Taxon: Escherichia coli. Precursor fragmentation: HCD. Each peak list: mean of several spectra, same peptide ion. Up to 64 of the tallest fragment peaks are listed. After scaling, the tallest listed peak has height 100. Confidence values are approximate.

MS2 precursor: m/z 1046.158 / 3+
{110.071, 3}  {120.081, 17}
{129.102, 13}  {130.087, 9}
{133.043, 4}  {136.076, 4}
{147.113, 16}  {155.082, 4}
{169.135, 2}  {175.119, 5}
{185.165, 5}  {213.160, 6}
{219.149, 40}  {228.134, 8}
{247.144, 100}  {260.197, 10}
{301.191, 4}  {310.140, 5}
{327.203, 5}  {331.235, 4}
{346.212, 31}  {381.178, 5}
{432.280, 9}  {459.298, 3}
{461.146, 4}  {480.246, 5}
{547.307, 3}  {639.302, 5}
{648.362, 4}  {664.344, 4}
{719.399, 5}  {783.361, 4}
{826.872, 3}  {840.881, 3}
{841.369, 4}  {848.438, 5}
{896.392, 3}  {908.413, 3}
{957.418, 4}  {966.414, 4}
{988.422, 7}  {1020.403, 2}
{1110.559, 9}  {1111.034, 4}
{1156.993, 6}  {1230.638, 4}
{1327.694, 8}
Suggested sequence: FVINPGTPNAECGVSYC[Carbamidomethyl]PPDAVEATDTALK
Certainty: highly likely, 90%
Modifications: carbamidomethylation on C17
Calculated monoisotopic mass: 3135.4529 Da
Explained intensity: 73%
Bond coverage: 11 of 29
Protein match: Fe/S biogenesis protein NfuA (nfuA, P63020)
Location: 28-57
Organism: Escherichia coli
What each peak is: {"147.113": "y1", "260.197": "y2", "331.235": "y3", "432.280": "y4", "547.307": "y5", "648.362": "y6", "719.399": "y7", "848.438": "y8", "1230.638": "y12", "1327.694": "y13", "664.344": "y13++", "247.144": "b2", "129.102": "y1-H2O", "130.087": "y1-NH3", "219.149": "a2", "155.082": "internal-PG", "185.165": "internal-VI-CO", "213.160": "internal-VI", "228.134": "internal-IN", "310.140": "internal-PPD", "327.203": "internal-VIN", "381.178": "internal-PPDA", "480.246": "internal-PPDAV", "120.081": "immonium F", "133.043": "immonium C(cam)", "136.076": "immonium Y"}